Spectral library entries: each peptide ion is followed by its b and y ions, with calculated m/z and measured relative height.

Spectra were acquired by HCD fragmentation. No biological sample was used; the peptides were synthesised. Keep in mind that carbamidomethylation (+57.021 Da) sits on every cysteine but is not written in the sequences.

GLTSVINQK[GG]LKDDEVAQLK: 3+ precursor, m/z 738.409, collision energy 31
147.113 160 y1 / 171.113 320 b2 / 260.197 150 y2 /
272.160 130 b3 / 388.255 70 y3 / 459.293 60 y4 /
523.280 50 y9 2+ / 579.822 70 y10 2+ / 687.404 60 y6 /
700.891 100 y11 2+ / 764.920 160 y12 2+ / 821.942 539 y13 2+ /
878.484 999 y14 2+ / 917.457 160 y8 / 928.018 460 y15 2+ /
971.534 599 y16 2+ / 977.516 70 b17 2+ / 1022.058 490 y17 2+ /
1045.552 160 y9 / 1158.636 80 y10

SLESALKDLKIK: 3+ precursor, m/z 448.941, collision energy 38
147.113 999 y1 / 201.123 579 b2 / 260.197 736 y2 /
372.753 105 y6 2+ / 388.292 263 y3 / 429.295 53 y7 2+ /
501.376 263 y4 / 508.329 210 y9 2+ / 572.850 105 y10 2+ /
616.403 421 y5 / 744.498 473 y6 / 857.582 210 y7 /
928.619 105 y8 / 1015.651 53 y9

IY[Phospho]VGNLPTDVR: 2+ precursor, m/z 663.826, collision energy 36
175.119 150 y1 / 274.187 949 y2 / 357.121 999 b2 /
389.214 30 y3 / 456.189 120 b3 / 490.262 30 y4 /
513.211 60 b4 / 587.315 569 y5 / 627.254 70 b5 /
700.399 130 y6 / 740.338 30 b6 / 814.442 100 y7 /
871.463 589 y8 / 970.532 599 y9 / 1213.561 130 y10

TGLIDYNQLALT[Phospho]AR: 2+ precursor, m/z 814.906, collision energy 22
175.119 250 y1 / 246.156 230 y2 / 272.160 589 b3 /
385.245 330 b4 / 427.170 539 y3 / 500.271 260 b5 /
540.254 300 y4 / 611.291 460 y5 / 663.335 190 b6 /
679.329 310 y11 2+ / 724.375 280 y6 / 735.871 140 y12 2+ /
777.378 140 b7 / 852.434 150 y7 / 905.436 140 b8 /
966.477 450 y8 / 1018.520 250 b9 / 1089.557 230 b10 /
1129.540 400 y9 / 1202.642 240 b11 / 1244.567 999 y10 /
1357.651 150 y11 / 1454.693 70 b13

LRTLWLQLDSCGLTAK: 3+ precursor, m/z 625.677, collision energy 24
147.113 60 y1 / 218.150 70 y2 / 270.192 20 b2 /
319.198 140 y3 / 325.171 10 y6 2+ / 335.705 160 b5 2+ /
368.687 50 y7 2+ / 392.247 290 b6 2+ / 426.200 50 y8 2+ /
432.282 10 y4 / 456.277 519 b7 2+ / 482.742 180 y9 2+ /
484.324 130 b4 / 489.303 160 y5 / 512.819 180 b8 2+ /
546.771 130 y10 2+ / 570.332 90 b9 2+ / 603.313 90 y11 2+ /
613.848 50 b10 2+ / 649.334 170 y6 / 670.404 739 b5 /
693.864 20 b11 2+ / 696.353 40 y12 2+ / 722.374 40 b12 2+ /
736.366 480 y7 / 778.916 20 b13 2+ / 783.488 519 b6 /
829.440 40 b14 2+ / 851.393 999 y8 / 881.469 50 y15 2+ /
911.546 539 b7 / 964.477 749 y9 / 1024.630 60 b8 /
1092.535 180 y10 / 1139.657 20 b9

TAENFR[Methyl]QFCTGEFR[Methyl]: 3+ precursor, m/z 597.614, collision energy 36
173.092 559 b2 / 189.135 260 y1 / 302.135 50 b3 /
336.203 579 y2 / 465.246 40 y3 / 522.267 260 y4 /
614.798 110 y9 2+ / 623.315 350 y5 / 688.332 260 y10 2+ /
728.320 20 b12 2+ / 733.363 30 b6 / 745.354 539 y11 2+ /
783.345 270 y6 / 801.854 120 b13 2+ / 809.875 999 y12 2+ /
845.394 330 y13 2+ / 861.421 50 b7 / 930.414 170 y7 /
1008.490 30 b8 / 1058.472 140 y8

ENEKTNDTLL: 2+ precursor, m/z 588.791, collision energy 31
132.102 999 y1 / 244.093 174 b2 / 245.186 854 y2 /
373.135 130 b3 / 416.178 87 b7 2+ / 466.701 232 b8 2+ /
602.278 159 b5 / 831.348 521 b7 / 932.396 869 b8 /
1045.480 188 b9

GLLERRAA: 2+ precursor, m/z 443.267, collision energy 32
161.092 77 y2 / 171.113 480 b2 / 237.151 999 y4 2+ /
284.197 135 b3 / 301.672 38 y5 2+ / 317.193 192 y3 /
358.214 135 y6 2+ / 363.224 442 b6 2+ / 398.743 77 b7 2+ /
413.239 19 b4 / 414.756 77 y7 2+ / 473.294 77 y4 /
569.341 58 b5 / 602.337 96 y5 / 715.421 96 y6

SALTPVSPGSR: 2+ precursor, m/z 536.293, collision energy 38
159.076 150 b2 / 175.119 50 y1 / 272.160 140 b3 /
350.193 100 y7 2+ / 373.208 70 b4 / 400.717 20 y8 2+ /
416.225 140 y4 / 503.257 250 y5 / 602.326 130 y6 /
699.378 999 y7 / 800.426 150 y8 / 913.510 40 y9

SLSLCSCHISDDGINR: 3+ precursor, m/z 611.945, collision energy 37
175.119 180 y1 / 201.123 579 b2 / 288.155 130 b3 /
289.162 80 y2 / 402.246 20 y3 / 459.267 799 y4 /
513.752 190 y9 2+ / 574.294 430 y5 / 593.767 80 y10 2+ /
637.283 100 y11 2+ / 689.321 150 y6 / 717.298 470 y12 2+ /
773.840 80 y13 2+ / 776.353 999 y7 / 808.333 30 b7 /
817.357 240 y14 2+ / 830.359 50 b15 2+ / 889.437 549 y8 /
945.392 10 b8 / 1026.496 310 y9 / 1186.527 90 y10 /
1273.559 140 y11 / 1433.590 50 y12

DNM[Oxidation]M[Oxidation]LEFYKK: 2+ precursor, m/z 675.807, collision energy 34
147.113 999 y1 / 230.077 579 b2 / 275.208 709 y2 /
377.113 619 b3 / 438.271 440 y3 / 487.754 70 y7 2+ /
524.148 140 b4 / 561.272 210 y8 2+ / 585.340 599 y4 /
618.294 120 y9 2+ / 637.232 80 b5 / 714.382 599 y5 /
766.275 50 b6 / 827.466 589 y6 / 974.502 260 y7 /
1121.537 70 y8

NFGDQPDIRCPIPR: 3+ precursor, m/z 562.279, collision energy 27
262.119 80 b2 / 319.140 10 b3 / 434.167 20 b4 /
456.266 270 y7 2+ / 513.779 10 y8 2+ / 562.306 390 y9 2+ /
626.335 280 y10 2+ / 683.848 120 y11 2+ / 712.359 999 y12 2+ /
785.893 60 y13 2+

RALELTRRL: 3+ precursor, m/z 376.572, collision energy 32
222.656 20 y3 2+ / 228.146 240 b2 / 235.640 10 b4 2+ /
273.180 340 y4 2+ / 288.203 90 y2 / 329.722 380 y5 2+ /
341.230 639 b3 / 394.243 160 y6 2+ / 420.756 90 b7 2+ /
450.785 150 y7 2+ / 470.272 999 b4 / 486.303 460 y8 2+ /
498.807 20 b8 2+ / 545.352 30 y4 / 583.356 90 b5 /
684.404 30 b6 / 787.478 20 y6